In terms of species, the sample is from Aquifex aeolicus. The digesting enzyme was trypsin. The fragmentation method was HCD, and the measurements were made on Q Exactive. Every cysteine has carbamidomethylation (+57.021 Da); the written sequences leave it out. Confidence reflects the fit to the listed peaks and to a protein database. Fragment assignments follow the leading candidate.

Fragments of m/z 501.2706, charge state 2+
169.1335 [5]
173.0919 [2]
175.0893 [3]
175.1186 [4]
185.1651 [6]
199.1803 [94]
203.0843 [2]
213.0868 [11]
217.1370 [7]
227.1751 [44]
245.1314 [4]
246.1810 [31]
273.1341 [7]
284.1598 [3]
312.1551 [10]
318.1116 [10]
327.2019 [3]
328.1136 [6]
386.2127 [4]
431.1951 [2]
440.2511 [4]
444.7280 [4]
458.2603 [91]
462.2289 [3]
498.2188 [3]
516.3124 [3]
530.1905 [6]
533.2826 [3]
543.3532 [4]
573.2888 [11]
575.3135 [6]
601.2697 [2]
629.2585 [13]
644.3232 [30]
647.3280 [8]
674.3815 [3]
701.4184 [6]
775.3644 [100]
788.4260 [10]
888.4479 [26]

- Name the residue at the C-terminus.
  Lysine, written K.

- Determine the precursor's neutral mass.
  The neutral mass is 1000.527 Da, from (m/z − 1.00728) × 2.

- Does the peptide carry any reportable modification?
  Negative.

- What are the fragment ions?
  y2 246.1810
y4 458.2603
y5 573.2888
y6 644.3232
y7 775.3644
y8 888.4479
y8 2+ 444.7280
b2 227.1751
y4-H2O 440.2511
a2 199.1803
MA-CO internal 175.0893
MA internal 203.0843
DP internal 213.0868
LM-CO internal 217.1370
LM internal 245.1314
PDV internal 312.1551
MAD internal 318.1116
DPD internal 328.1136
LMAD internal 431.1951

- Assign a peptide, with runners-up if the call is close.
  ILMADPDVK - 99%

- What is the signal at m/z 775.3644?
  The peak at m/z 775.3644 comes from y7, that is, the last 7 residues (MADPDVK), charge 1+.